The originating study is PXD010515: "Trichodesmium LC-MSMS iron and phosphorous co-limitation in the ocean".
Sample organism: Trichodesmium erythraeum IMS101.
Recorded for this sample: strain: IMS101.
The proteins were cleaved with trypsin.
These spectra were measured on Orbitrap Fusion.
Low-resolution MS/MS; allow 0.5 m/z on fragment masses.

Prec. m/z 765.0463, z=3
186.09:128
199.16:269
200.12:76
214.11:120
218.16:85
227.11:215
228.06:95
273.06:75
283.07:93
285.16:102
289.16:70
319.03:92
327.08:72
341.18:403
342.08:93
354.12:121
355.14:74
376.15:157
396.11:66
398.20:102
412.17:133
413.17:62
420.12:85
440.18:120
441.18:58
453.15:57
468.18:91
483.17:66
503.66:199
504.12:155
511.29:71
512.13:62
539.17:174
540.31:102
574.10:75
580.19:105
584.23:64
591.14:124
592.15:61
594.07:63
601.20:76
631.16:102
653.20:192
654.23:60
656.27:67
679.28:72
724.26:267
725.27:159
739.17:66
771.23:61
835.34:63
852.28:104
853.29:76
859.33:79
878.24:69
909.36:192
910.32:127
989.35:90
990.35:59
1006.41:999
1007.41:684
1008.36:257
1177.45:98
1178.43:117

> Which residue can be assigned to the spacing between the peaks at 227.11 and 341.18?
The distance between the peaks is 114.07, which fits the residue mass of asparagine (N), 114.04.

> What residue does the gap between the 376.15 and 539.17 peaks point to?
The separation is 163.02, consistent with tyrosine (Y) at residue mass 163.06.

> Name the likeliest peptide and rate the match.
IINVASVSGQM[Oxidation]GNPGQANYSAAK
Probability: 0.99

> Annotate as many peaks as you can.
ion	m/z
a_2	199.16
y_2	218.16
b_2	227.11
y_3	289.16
y_6++	327.08
b_3	341.18
y_4	376.15
a_4	412.17
b_4	440.18
y_10++	503.66
b_5	511.29
y_5	539.17
b_6-H2O or y_12-H2O++	580.19
y_6	653.20
y_6 isotope	654.23
b_7-H2O	679.28
y_7	724.26
y_7 isotope	725.27
y_8-NH3	835.34
y_8	852.28
y_9	909.36
y_9 isotope	910.32
y_10-NH3	989.35
y_10-NH3 isotope	990.35
y_10	1006.41
y_10 isotope	1007.41
y_12	1177.45

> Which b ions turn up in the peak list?
b2, b3, b4 and b5.